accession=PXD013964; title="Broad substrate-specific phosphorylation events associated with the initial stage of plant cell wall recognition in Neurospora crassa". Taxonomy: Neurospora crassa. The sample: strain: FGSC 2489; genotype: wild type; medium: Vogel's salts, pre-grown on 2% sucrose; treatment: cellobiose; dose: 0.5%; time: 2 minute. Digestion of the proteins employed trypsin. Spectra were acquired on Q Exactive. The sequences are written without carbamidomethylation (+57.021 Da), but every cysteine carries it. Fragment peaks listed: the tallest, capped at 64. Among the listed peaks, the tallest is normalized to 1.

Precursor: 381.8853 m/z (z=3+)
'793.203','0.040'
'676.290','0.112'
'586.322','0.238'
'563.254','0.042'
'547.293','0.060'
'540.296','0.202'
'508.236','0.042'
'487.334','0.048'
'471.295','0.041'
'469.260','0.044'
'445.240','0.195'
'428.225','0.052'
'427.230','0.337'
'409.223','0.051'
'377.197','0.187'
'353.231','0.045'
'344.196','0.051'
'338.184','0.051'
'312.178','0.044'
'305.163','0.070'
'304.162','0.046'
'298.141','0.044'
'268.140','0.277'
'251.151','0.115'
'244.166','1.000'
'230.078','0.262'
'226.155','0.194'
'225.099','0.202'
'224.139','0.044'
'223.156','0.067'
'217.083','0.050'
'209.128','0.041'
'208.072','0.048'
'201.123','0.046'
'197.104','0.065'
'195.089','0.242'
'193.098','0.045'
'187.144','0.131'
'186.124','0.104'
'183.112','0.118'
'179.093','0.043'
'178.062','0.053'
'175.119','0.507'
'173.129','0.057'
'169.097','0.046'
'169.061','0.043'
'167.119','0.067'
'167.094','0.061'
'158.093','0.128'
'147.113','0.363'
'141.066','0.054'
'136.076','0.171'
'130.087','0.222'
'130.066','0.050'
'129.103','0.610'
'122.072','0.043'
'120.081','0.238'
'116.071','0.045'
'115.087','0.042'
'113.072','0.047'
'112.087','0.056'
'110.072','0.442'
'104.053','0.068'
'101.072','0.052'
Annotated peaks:
  147.113 y1
  244.166 y2
  471.295 y4
  586.322 y5
  186.124 b2
  344.196 b4
  445.240 b5
  129.103 y1-H2O
  130.087 y1-NH3
  226.155 y2-H2O
  169.097 b2-NH3
  427.230 b5-H2O
Plausible peptides:
* KGTGTLDNLPK (prob. 0.99)
PTMs: none
Elemental formula: C49H86N14O17
Calculated monoisotopic mass: 1142.6295 Da
Mass error: +4.0 ppm
Explained intensity: 40%
Cleavages seen: 7 of 10
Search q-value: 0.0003
Observed mass: 1142.634 Da
Residues whose order the peaks leave open: K1-G2, T3-G4, N8-L9